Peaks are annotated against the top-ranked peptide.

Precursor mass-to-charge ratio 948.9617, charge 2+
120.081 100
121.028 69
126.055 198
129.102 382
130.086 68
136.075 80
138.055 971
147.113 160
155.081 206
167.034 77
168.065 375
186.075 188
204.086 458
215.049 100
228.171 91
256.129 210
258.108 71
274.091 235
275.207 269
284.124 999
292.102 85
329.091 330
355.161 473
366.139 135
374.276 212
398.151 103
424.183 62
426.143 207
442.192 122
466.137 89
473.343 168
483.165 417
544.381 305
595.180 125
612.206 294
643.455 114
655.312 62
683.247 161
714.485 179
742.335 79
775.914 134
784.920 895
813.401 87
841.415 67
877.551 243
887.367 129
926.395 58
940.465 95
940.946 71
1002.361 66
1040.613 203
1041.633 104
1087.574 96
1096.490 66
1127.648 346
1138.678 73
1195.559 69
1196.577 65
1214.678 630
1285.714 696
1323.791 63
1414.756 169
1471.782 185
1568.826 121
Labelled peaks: y_1 147.113; y_2 275.207; y_3 374.276; y_4 473.343; y_5 544.381; y_6 643.455; y_7 714.485; y_8 877.551; y_9 1040.613; y_10 1127.648; y_11 1214.678; y_12 1285.714; y_13 1414.756; y_14 1471.782; y_15 1568.826; y_15^2 784.920; b_2 215.049; b_3 329.091; b_4 426.143; b_5 483.165; b_6 612.206; b_7 683.247; y_1-H2O 129.102; y_1-NH3 130.086; y_15-H2O^2 775.914; b_5-NH3 466.137; b_6-NH3 595.180; b_10-H2O 1002.361; a_4 398.151; internal PG 155.081; internal VK 228.171; internal GEA 258.108; internal PGE 284.124; internal PGEA 355.161; internal PGEAS 442.192; Imm-Y 136.075
Peptide call: C[Pyro-carbamidomethyl]ANPGEASSYYAVAVVKK
Confidence: 0.75
Competing matches: -

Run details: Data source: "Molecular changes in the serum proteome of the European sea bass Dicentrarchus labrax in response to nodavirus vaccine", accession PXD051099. Sample species: Dicentrarchus labrax. Conditions of this sample: material: blood serum. Cleaved with trypsin. The instrument was Orbitrap Exploris 480.